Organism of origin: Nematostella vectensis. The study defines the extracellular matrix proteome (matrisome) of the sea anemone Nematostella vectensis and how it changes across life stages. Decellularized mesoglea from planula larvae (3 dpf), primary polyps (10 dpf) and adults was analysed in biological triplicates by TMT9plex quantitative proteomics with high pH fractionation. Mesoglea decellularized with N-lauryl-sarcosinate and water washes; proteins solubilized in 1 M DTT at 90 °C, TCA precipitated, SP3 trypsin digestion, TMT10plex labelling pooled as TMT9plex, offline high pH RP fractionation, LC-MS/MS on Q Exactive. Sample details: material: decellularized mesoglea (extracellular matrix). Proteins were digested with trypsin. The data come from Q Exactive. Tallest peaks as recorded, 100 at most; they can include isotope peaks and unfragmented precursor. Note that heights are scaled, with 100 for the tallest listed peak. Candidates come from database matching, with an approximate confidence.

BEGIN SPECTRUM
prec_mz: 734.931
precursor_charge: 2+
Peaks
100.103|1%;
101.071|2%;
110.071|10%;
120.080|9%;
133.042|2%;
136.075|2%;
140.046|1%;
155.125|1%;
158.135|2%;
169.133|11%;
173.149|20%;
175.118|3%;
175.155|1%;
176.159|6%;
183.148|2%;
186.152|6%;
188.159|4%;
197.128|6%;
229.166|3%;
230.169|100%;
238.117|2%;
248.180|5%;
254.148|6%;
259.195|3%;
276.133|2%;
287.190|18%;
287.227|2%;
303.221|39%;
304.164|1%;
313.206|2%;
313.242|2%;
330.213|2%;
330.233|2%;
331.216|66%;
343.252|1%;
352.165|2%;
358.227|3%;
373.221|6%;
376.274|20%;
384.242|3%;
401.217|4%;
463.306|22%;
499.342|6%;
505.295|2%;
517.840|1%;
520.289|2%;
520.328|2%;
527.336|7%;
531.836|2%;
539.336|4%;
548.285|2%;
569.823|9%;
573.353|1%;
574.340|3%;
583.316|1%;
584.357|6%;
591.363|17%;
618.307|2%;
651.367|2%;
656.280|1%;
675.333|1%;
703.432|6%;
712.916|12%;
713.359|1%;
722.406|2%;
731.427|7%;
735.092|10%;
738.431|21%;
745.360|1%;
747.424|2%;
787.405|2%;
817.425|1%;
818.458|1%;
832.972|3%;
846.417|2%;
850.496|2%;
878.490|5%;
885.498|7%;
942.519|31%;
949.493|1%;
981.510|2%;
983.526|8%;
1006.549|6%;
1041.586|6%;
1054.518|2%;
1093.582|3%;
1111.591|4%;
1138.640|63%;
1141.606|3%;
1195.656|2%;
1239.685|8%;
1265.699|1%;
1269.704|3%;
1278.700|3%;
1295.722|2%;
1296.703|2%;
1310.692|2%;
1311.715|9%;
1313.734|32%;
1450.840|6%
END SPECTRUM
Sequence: (+229.16)-TPVGFFQSK(+229.16)
Estimated confidence: 0.99
Alternatives: nothing close
Mods: a TMT 6/10/11-plex tag on the N-terminus and a TMT 6/10/11-plex tag on K9
Calculated monoisotopic mass: 1467.8491 Da
Explained intensity: 66%
Cleavages seen: 8 of 8
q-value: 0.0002
Protein: Vitellogenin (NEMVEDRAFT_v1g205229, A7S177)
Position in protein: 1286-1294
Protein's organism: Nematostella vectensis
Precursor neutral mass: 1467.847 Da
Residues whose order the peaks leave open: none
Peaks accounted for:
101.071  imm. Q
120.080  imm. F
169.133  int. PV-28
197.128  int. PV
230.169  whole tag
254.148  int. PVG
276.133  int. FQ
303.221  a1
304.164  int. VGF
331.216  b1
352.165  int. GFF
376.274  y1
401.217  int. PVGF
463.306  y2
499.342  a3
527.336  b3
548.285  int. PVGFF
569.823  y8^2
573.353  y3-18
574.340  y3-17
584.357  b4
591.363  y3
703.432  a5
731.427  b5
738.431  y4
850.496  a6
878.490  b6
885.498  y5
942.519  y6
1006.549  b7
1041.586  y7
1093.582  b8
1138.640  y8